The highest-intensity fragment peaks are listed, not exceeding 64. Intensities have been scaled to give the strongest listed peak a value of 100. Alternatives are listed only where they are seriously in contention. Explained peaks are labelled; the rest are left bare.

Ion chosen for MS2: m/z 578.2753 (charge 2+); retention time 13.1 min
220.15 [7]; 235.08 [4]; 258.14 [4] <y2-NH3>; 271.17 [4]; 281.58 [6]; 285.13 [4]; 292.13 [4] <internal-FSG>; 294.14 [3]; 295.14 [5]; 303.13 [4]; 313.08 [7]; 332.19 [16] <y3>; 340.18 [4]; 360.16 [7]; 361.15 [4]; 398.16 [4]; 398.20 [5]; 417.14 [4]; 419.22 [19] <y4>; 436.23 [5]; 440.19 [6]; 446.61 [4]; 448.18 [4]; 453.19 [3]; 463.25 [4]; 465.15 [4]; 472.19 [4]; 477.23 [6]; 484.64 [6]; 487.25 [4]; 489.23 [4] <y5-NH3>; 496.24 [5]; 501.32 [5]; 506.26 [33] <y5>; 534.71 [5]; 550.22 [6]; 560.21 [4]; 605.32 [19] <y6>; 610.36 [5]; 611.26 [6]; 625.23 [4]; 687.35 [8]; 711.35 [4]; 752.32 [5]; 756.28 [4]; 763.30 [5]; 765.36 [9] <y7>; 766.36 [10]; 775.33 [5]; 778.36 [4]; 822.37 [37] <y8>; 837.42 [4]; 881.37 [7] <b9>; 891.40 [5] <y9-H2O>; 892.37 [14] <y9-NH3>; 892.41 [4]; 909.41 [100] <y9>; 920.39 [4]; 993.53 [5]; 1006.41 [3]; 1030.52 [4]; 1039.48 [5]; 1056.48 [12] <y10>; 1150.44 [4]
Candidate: VFSGC(+57.02)VSSGQK
Certainty: 99%
Alternatives: none
Mass error: -2.6 ppm
Intensity explained: 54%
Backbone bonds with an ion: 9 of 10
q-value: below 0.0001
Measured neutral mass: 1154.536 Da
Residues the ladder does not order: Q10-K11

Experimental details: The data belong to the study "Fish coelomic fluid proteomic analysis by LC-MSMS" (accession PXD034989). Enzyme used for proteolysis: trypsin. The spectra were recorded on timsTOF Pro.